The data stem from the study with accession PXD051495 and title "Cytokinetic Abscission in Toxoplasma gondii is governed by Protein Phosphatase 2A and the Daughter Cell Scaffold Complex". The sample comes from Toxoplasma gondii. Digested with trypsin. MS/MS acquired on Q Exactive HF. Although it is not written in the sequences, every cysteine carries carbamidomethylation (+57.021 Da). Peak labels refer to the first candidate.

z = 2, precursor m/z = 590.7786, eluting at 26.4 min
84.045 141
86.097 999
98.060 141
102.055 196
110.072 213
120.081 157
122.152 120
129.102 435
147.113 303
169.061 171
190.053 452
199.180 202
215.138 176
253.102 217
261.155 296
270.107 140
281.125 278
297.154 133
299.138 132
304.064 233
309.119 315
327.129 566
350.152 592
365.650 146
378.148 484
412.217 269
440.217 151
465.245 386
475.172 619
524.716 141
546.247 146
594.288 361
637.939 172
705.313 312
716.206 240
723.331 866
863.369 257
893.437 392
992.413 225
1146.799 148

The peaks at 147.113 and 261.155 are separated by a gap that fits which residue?
The step is 114.042; asparagine (N) has residue mass 114.043 and matches it.

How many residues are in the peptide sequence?
Its length is 11 residues.

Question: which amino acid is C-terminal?
K, lysine.

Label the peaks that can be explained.
| m/z | ion |
|---|---|
| 84.045 | imm(E-H2O) |
| 86.097 | imm(L/I) |
| 102.055 | a1 |
| 120.081 | imm(F) |
| 129.102 | y1-H2O |
| 147.113 | y1 |
| 169.061 | b2-H2O |
| 261.155 | y2 |
| 270.107 | b3-H2O |
| 327.129 | b4-H2O |
| 440.217 | b5-H2O |
| 465.245 | y4 |
| 594.288 | y5 |
| 705.313 | y6-H2O |
| 723.331 | y6 |
| 893.437 | y8 |

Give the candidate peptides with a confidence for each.
EGTGLEEGFNK
Posterior probability: 0.99
Other possibilities: none in contention

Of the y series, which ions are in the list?
y1, y2, y4, y5, y6 and y8.

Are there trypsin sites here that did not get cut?
Count: 0.